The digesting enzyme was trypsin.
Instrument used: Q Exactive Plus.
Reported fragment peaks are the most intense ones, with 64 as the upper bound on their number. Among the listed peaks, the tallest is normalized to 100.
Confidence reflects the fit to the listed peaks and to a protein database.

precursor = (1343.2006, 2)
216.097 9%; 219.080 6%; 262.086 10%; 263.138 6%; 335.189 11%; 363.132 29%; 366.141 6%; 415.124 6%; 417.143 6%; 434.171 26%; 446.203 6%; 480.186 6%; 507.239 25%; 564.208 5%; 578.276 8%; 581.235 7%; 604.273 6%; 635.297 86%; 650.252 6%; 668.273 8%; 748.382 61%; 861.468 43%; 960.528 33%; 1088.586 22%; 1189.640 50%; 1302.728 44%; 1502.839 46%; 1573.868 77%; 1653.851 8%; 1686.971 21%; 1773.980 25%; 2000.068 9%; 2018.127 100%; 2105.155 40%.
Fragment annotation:
ion	m/z
y_3 +STK	335.19
y_5 +GD	507.24
y_6 +A	578.28
y_7 +G	635.30
y_8 +L	748.38
y_9 +L	861.47
y_10 +V	960.53
y_11 +Q	1088.59
y_12 +T	1189.64
y_13 +L	1302.73
y_15 +SL	1502.84
y_16 +A	1573.87
y_17 +I	1686.97
y_18 +S	1773.98
y_20 +PF	2018.13
y_21 +S	2105.16
b_2 +TN	216.10
b_3 +M(ox)	363.13
b_4 +A	434.17
b_5 +F	581.24
b_6 +S	668.27
y_20-H2O	2000.07
b_4-NH3	417.14
b_5-NH3	564.21
b_6-CH4SO	604.27
b_6-H2O	650.25
internal M(ox)A	219.08
internal NM(ox)	262.09
internal NM(ox)AF	480.19
Match: TNM(ox)AFSPFSIASLLTQVLLGAGDSTK (99%)
Modifications: oxidation on M3; Calculated monoisotopic mass: 2684.3731 Da; Cleavages seen: 19 of 25; Measured neutral mass: 2684.387 Da; Order not shown by the fragments: T1-N2, P7-F8, S12-L13, G22-D23, S24-K26